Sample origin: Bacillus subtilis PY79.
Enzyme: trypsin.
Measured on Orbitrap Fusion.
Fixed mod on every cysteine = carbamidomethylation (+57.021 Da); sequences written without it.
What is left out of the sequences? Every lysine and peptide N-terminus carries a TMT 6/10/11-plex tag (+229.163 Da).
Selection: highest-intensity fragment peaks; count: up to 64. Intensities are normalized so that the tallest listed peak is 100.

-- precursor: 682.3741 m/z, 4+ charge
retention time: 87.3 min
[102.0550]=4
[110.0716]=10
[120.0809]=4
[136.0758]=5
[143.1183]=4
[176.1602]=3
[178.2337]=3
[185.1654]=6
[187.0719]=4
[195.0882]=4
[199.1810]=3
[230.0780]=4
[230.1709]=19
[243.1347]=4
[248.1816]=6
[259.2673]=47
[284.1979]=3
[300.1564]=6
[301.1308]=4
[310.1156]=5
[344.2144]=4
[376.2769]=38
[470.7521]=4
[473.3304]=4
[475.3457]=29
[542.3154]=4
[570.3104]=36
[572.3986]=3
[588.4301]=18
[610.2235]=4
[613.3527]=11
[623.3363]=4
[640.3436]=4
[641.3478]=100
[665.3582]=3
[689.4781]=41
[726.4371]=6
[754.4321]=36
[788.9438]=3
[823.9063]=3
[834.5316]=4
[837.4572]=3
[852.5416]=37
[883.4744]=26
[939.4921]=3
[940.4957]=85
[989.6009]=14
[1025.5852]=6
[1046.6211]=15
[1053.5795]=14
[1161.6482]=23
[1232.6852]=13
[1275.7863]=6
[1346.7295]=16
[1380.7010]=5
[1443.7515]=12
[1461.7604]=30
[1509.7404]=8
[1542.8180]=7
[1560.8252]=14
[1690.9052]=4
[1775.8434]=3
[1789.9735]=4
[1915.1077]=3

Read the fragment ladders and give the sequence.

Neutral precursor mass: 2725.467 Da, from m/z 682.3741 at charge 4+.

Stepping through the y ions from the C-terminus, beginning from water plus a proton (19.018):
y1 376.2769: +357.2591 = K(+229.16)
y2 475.3457: +99.0688 = V
y3 588.4301: +113.0844 = L/I
y4 689.4781: +101.0480 = T
y5 852.5416: +163.0635 = Y
y6 989.6009: +137.0593 = H
y7 1046.6211: +57.0202 = G
y8 1161.6482: +115.0271 = D
y9 1232.6852: +71.0370 = A
y10 1346.7295: +114.0443 = N
y11 1461.7604: +115.0309 = D
y12 1560.8252: +99.0648 = V
What remains between the final y ion and the whole peptide (MH+)? 1165.65 = an unread stretch

b series, read from the N-terminus, starting from a proton (1.007):
b ion 344.2144: +343.2071 = a mass that would fit N, or G + G, after taking off the terminal +229.16
b ion 570.3104: +226.0960 = maybe E + P; order not shown
b ion 641.3478: +71.0374 = A
b ion 754.4321: +113.0843 = L/I
b ion 883.4744: +129.0423 = E
b ion 940.4957: +57.0213 = G
b ion 1053.5795: +113.0838 = L/I

Joining the ladders at b 1053.5795 and y 1560.8252: 113.08 = L/I

Result: [343.2071 Da][226.0960 Da]ALEGLLVDNADGHYTLVK, incomplete where a mass is shown. Mass does not tell L from I, so L stands for either.

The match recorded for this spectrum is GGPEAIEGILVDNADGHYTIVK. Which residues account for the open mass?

(tmt)-GG weighs 343.206, for the gap of 343.2071.
PE weighs 226.095, for the gap of 226.0960.
The whole peptide comes to 2725.469 Da, against 2725.467 measured.

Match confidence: 0.99
Ions assigned: 641.3478 is b5, 940.4957 is b8, 689.4781 is y4, 376.2769 is y1, 852.5416 is y5, 754.4321 is b6, 570.3104 is b4, 1461.7604 is y11, 475.3457 is y2, 883.4744 is b7, 1161.6482 is y8, 230.1709 is whole tag, 588.4301 is y3, 1346.7295 is y10, 1046.6211 is y7, 989.6009 is y6, 1053.5795 is b9, 1560.8252 is y12, 1232.6852 is y9, 1443.7515 is y11-H2O, 613.3527 is a5, 110.0716 is Imm-H, 1542.8180 is y12-H2O, 300.1564 is internal IEG, 1025.5852 is a9, 726.4371 is a6, 136.0758 is Imm-Y, 310.1156 is internal DGH, 187.0719 is internal EG, 230.0780 is internal DN, 243.1347 is internal IE, 542.3154 is a4, 344.2144 is b2, 195.0882 is internal GH, 102.0550 is Imm-E, 623.3363 is b5-H2O, 834.5316 is y5-H2O, 301.1308 is internal HY, 837.4572 is y13++, 665.3582 is y10-NH3++, 284.1979 is internal GIL